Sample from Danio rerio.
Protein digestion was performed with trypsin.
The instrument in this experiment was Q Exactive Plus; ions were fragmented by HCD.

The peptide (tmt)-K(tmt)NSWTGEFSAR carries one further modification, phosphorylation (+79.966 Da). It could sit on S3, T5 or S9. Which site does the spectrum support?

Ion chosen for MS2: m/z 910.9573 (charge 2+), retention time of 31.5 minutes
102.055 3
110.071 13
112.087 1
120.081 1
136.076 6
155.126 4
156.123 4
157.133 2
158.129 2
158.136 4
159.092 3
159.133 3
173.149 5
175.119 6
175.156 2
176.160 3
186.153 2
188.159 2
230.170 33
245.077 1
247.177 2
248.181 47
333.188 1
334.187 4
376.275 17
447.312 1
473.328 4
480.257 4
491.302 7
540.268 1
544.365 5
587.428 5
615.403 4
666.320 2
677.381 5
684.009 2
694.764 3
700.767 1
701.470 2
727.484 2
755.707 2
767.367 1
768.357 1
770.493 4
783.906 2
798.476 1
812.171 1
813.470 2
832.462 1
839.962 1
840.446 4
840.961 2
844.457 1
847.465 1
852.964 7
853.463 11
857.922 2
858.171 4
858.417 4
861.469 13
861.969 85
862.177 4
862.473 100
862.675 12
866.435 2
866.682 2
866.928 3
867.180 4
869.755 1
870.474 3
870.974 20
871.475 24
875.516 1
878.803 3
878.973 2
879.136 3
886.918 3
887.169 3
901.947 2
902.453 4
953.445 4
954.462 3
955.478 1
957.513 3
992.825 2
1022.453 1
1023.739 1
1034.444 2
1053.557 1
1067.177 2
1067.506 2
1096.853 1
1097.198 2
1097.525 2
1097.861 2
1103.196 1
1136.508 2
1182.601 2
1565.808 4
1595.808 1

S3, not T5, is consistent with y7 at 767.367 and y8 at 953.445. Compatible with y4 at 480.257, y6 at 666.320 and y8 at 953.445: S3. Not compatible: S9. It sits on S3: (tmt)-K(tmt)NS(ph)WTGEFSAR.

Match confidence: 99%
Labelled peaks: 102.055 (imm E), 112.087 (imm R-17), 120.081 (imm F), 159.092 (imm W), 175.119 (y1), 230.170 (cleaved tag), 333.188 (y3), 480.257 (y4), 587.428 (b1), 666.320 (y6), 701.470 (b2), 767.367 (y7), 770.493 (b3-98), 861.969 (p-98(2+)), 862.473 (p-98(2+) 13C), 901.947 (p-18(2+)), 902.453 (p-18(2+) 13C), 953.445 (y8), 1136.508 (y10-98)